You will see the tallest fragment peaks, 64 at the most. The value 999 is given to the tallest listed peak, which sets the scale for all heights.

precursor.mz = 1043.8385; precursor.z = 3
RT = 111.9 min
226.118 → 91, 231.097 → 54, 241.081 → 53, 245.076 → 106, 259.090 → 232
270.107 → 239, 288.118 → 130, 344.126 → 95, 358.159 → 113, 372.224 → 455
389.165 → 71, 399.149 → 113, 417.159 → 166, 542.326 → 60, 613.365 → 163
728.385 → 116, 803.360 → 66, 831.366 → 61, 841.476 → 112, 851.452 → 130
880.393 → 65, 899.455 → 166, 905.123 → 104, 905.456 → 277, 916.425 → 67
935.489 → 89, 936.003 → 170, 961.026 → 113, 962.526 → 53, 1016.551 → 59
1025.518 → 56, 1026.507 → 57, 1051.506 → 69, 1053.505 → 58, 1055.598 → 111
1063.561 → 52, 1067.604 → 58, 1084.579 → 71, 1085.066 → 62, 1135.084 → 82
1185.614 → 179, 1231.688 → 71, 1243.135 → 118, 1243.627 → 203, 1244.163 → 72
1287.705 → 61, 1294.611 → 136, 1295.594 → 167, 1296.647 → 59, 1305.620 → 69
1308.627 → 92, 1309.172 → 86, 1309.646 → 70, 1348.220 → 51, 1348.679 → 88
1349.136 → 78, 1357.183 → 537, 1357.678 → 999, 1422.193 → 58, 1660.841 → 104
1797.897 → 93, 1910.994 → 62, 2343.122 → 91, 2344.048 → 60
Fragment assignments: y3 +PQK 372.224 | y5 +GL 542.326 | y6 +A 613.365 | y7 +D 728.385 | y8 +L 841.476 | y10 +TL 1055.598 | y15 1660.841 | y16 +H 1797.897 | y16^2 899.455 | y17 +I 1910.994 | y20^2 +SAV 1084.579 | y21^2 +T 1135.084 | y22^2 +T 1185.614 | y23^2 +D 1243.135 | y24^2 +M 1308.627 | y25^2 +P 1357.183 | b3 +GTE 288.118 | b4 +E 417.159 | b24^2 1294.611 | y25-17^2 1348.679 | b3-18 270.107 | b4-18 399.149 | a4 389.165 | int. PQ 226.118 | int. TE 231.097 | int. EE-18 241.081 | int. EE 259.090 | int. PMD 344.126 | y23^2 iso1 1243.627 | y25^2 iso1 1357.678
Potential peptides:
* GTEEPMDTTSAVIHSENFQTLLDAGLPQK: almost certain
Modifications: none | Formula: C134H213N35O49S | Theoretical neutral mass: 3128.4972 Da | Intensity explained: 64% | Bond coverage: 16 of 28 | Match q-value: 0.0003

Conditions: organism=Cricetulus griseus. The proteins had been digested by trypsin. Spectra were acquired by HCD fragmentation; the instrument was Orbitrap Eclipse.